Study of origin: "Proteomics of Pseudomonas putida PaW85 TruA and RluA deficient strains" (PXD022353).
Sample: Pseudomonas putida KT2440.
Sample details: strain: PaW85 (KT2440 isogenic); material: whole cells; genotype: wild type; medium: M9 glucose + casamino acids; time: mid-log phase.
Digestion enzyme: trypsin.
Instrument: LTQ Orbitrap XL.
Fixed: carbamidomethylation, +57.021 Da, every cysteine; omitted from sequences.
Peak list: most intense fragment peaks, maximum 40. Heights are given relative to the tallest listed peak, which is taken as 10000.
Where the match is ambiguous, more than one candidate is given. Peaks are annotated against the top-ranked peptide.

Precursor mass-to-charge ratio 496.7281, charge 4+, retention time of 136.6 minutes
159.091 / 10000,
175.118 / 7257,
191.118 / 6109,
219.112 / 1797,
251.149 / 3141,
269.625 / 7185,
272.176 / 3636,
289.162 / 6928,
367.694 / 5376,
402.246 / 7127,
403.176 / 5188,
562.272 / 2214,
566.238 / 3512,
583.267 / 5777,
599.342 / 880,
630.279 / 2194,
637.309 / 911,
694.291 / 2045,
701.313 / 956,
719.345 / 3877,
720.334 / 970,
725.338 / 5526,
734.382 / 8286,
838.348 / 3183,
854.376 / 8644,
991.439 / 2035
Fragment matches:
175.118 → y1
289.162 → y2
402.246 → y3
562.272 → y4
725.338 → y5
854.376 → y6
991.439 → y7
403.176 → b3
566.238 → b4
694.291 → b5
630.279 → b9 2+
701.313 → y10-NH3 2+
251.149 → internal-LH
159.091 → immonium W
Best candidate: MRDYQWLHEYCLNR [fairly confident, 95%]; else MRDYQWLHEYCINR [doubtful, 5%]
Mods: only the fixed ones; Molecular formula: C87H126N26O24S2; Theoretical neutral mass: 1982.8880 Da; Precursor error: -2.4 ppm; Bond coverage: 10 of 13; Measured neutral mass: 1982.883 Da